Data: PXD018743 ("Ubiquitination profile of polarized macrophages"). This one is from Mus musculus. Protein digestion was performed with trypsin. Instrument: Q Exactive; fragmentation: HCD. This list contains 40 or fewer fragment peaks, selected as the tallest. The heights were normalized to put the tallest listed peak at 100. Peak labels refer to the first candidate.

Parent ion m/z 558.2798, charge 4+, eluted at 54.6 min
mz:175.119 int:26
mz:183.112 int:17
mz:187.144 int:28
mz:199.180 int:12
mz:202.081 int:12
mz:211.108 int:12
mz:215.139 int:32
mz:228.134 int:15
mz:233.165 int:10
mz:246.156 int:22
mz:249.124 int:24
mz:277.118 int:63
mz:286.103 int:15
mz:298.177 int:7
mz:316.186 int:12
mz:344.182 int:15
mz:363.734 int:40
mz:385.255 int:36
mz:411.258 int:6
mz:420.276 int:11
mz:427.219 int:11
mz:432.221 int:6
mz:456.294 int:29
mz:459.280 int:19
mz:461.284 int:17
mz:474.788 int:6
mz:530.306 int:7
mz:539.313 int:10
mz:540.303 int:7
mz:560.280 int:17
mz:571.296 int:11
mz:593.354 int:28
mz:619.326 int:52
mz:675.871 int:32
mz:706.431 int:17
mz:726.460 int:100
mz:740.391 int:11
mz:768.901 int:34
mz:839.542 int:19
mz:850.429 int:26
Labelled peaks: {"175.119": "y1 +R", "385.255": "y3 +PI", "456.294": "y4 +A", "593.354": "y5 +H", "706.431": "y6 +L", "474.788": "y7++ +K(+114.04)", "539.313": "y8++ +E", "619.326": "y9++ +C(+57.02)", "675.871": "y10++ +L", "740.391": "y11++ +E", "768.901": "y12++ +G", "850.429": "y13++ +Y", "228.134": "b2 +LN", "530.306": "y8-H2O++", "211.108": "b2-NH3"}
ID: LNSSEYGELC(+57.02)EK(+114.04)LHAPIR (high, 99%)
Formula: C95H152N28O32S; Cleavages seen: 13 of 17; From protein: E3 ubiquitin-protein ligase TM129 (Tmem129, Q8K304); Position in protein: 228-245